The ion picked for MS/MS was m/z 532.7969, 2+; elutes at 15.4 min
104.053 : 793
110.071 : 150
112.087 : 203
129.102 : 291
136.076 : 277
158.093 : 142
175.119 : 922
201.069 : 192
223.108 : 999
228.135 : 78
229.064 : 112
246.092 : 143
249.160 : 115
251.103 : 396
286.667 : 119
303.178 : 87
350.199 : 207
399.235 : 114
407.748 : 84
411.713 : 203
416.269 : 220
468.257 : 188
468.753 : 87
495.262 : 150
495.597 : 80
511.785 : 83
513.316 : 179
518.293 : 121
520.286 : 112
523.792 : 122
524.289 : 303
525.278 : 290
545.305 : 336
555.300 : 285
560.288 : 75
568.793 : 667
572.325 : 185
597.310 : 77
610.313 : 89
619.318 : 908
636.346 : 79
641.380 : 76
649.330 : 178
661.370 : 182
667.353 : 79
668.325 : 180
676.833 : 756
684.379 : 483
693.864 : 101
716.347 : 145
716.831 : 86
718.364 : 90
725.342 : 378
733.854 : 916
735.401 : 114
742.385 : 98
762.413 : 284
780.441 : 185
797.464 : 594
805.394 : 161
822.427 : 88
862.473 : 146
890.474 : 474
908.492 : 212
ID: SYIRELQR
How sure: almost certain
Mods: none | Theoretical neutral mass: 1063.5774 Da | Error: +1.7 ppm | Backbone bonds with an ion: 5 of 7 | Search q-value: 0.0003 | Neutral mass: 1063.579 Da
Labelled peaks:
mz,ion
112.087,imm(R-NH3)
136.076,imm(Y)
158.093,y1-NH3
175.119,y1
223.108,a2
251.103,b2
303.178,y2
399.235,y3-NH3
407.748,y6^2
520.286,b4
523.792,p-H2O^2
524.289,p-NH3^2
545.305,y4
649.330,b5
684.379,y5-NH3
762.413,b6
797.464,y6-NH3
862.473,a7
890.474,b7

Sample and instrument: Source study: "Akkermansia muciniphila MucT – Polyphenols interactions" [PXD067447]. Source organism: Akkermansia muciniphila ATCC BAA-835. Sample details: strain: MucT (ATCC BAA-835); material: cells; medium: basal medium; treatment: vehicle control; time: 12 h. Proteolysis: trypsin. Instrument: Orbitrap Exploris 480; fragmentation: HCD.